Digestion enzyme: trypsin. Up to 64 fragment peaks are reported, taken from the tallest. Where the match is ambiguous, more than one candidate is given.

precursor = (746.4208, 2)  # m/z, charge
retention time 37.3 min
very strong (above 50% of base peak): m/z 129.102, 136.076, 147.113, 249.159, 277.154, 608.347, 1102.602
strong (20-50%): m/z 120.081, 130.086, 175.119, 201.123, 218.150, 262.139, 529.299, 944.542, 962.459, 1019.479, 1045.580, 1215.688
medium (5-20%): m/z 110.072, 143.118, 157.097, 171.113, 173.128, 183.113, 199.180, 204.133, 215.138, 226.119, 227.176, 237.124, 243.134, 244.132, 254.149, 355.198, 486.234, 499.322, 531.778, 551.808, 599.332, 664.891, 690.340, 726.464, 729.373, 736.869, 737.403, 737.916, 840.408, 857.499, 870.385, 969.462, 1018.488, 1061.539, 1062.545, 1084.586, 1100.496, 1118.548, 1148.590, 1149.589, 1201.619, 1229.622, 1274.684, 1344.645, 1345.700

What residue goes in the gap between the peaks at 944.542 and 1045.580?
The gap equals 101.038 and corresponds to threonine (T), which has a residue mass of 101.048.

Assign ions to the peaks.
y1 147.113
y2 218.150
y5 499.322
y7 726.464
y8 857.499
y9 944.542
y10 1045.580
y11 1102.602
y11^2+ 551.808
y12 1215.688
y12^2+ 608.347
y13^2+ 664.891
b2 277.154
b12 1274.684
y1-H2O 129.102
y1-NH3 130.086
y2-NH3 201.123
y11-H2O 1084.586
a2 249.159
p-NH3^2+ 737.916
int. LG-CO 143.118
int. LG 171.113
int. LL-CO 199.180
int. LL 227.176
imm. Y 136.076

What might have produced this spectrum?
YLLGTSMARPAIAK
Confidence: 99%
Other candidates: n/a

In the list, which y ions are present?
y1, y2, y5, y7, y8, y9, y10, y11, y12 and y13.

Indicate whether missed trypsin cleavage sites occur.
None.

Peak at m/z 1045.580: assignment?
Peak at m/z 1045.580, assigned y10: the last 10 residues (TSMARPAIAK), charge 1+.